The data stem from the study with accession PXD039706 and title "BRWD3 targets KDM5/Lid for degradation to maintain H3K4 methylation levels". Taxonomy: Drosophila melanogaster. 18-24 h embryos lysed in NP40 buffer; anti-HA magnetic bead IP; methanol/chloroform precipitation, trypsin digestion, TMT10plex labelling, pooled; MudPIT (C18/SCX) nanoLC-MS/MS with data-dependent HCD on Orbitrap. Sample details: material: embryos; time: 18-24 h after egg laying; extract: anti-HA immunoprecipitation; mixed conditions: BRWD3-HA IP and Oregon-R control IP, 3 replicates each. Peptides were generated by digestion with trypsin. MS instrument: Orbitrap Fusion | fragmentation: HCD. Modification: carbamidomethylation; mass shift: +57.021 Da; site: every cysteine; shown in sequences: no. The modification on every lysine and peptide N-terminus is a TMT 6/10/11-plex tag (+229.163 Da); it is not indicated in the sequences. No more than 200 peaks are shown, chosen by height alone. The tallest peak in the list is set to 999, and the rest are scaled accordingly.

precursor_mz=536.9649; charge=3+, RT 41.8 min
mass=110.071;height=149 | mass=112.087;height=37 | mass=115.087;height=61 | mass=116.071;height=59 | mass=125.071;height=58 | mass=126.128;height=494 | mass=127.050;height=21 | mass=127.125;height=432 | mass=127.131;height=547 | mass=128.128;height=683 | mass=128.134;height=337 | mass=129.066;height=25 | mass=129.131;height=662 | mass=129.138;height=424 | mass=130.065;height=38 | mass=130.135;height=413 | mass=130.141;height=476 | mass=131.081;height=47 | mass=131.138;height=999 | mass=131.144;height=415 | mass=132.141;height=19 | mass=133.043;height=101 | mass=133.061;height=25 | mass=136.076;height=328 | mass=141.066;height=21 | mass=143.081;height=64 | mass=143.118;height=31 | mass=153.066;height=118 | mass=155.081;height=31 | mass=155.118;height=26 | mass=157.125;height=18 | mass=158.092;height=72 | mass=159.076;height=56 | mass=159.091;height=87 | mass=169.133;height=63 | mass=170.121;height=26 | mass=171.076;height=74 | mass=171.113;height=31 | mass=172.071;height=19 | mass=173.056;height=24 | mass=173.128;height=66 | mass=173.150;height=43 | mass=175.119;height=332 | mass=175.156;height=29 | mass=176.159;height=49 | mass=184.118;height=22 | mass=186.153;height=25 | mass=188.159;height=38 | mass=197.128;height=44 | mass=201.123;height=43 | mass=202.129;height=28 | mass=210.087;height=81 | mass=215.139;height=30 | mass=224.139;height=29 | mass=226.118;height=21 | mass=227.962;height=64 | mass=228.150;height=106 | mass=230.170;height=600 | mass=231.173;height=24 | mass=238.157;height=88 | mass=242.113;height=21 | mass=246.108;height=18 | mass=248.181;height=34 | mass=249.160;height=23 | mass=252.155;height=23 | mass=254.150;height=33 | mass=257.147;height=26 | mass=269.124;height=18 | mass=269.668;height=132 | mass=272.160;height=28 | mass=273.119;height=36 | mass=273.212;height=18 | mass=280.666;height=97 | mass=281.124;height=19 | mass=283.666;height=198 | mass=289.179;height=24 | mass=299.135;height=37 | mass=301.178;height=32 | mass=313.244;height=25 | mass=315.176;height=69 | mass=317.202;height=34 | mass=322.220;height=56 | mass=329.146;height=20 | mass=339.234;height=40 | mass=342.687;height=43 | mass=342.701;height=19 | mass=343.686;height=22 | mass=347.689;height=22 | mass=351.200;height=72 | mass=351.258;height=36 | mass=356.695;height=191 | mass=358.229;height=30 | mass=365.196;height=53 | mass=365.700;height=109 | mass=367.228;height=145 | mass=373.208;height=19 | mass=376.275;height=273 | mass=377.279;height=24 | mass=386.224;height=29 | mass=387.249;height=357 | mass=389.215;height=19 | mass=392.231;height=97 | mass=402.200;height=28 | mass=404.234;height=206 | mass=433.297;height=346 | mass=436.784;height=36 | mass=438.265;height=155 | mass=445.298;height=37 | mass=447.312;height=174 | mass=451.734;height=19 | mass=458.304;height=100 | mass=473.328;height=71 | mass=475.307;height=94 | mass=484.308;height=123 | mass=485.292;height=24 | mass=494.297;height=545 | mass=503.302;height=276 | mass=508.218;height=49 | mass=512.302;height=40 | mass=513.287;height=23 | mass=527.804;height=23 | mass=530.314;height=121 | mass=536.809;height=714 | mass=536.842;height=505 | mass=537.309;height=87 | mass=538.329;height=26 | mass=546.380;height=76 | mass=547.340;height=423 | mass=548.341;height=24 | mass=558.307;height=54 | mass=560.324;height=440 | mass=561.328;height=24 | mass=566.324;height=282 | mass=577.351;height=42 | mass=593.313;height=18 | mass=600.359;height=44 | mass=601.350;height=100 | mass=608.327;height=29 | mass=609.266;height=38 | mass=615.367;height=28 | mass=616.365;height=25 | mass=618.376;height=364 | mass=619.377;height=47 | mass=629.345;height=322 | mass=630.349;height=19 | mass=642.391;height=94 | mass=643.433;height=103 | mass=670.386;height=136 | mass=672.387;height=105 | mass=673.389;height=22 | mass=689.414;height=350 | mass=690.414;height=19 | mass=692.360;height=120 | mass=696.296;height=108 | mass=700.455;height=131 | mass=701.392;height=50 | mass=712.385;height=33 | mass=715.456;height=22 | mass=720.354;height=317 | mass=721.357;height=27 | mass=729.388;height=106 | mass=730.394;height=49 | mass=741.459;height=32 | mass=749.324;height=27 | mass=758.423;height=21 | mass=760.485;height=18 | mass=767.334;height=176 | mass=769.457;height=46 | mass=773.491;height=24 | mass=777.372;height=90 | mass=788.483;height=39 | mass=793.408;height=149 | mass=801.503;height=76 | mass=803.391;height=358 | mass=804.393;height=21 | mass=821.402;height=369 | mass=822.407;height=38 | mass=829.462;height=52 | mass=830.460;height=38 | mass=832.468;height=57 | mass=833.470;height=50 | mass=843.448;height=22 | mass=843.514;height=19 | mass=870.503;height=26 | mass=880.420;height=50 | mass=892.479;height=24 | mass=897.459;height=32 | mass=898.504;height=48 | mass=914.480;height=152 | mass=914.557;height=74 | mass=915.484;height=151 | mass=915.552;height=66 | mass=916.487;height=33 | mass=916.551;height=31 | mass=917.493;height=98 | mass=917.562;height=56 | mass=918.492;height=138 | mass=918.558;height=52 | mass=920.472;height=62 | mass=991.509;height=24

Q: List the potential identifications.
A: SSVGCTVAANGK
Posterior probability: 99%

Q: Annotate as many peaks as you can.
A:
131.138 → reporter ion
128.128 → reporter ion
129.131 → reporter ion
230.170 → cleaved tag
127.131 → reporter ion
126.128 → reporter ion
130.141 → reporter ion
560.324 → b4
127.125 → reporter ion
129.138 → reporter ion
547.340 → y3
131.144 → reporter ion
130.135 → reporter ion
821.402 → b6
618.376 → y4
803.391 → b6-H2O
689.414 → y5
433.297 → y2
128.134 → reporter ion
720.354 → b5
503.302 → b3
376.275 → y1
404.234 → b2
793.408 → a6
530.314 → y3-NH3
692.360 → a5
672.387 → y5-NH3
133.043 → C(cam) immonium
601.350 → y4-NH3
475.307 → a3
920.472 → b7
619.377 → y4 M+1
788.483 → y6
822.407 → b6 M+1
317.202 → b1
254.150 → TVA-H2O internal
301.178 → y4-NH3^2
386.224 → b2-H2O
272.160 → TVA internal
721.357 → b5 M+1
892.479 → a7
231.173 → cleaved tag M+1
485.292 → b3-H2O
377.279 → y1 M+1
991.509 → b8
561.328 → b4 M+1
548.341 → y3 M+1
673.389 → y5-NH3 M+1
804.393 → b6-H2O M+1
132.141 → reporter ion M+1
690.414 → y5 M+1

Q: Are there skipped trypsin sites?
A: None present.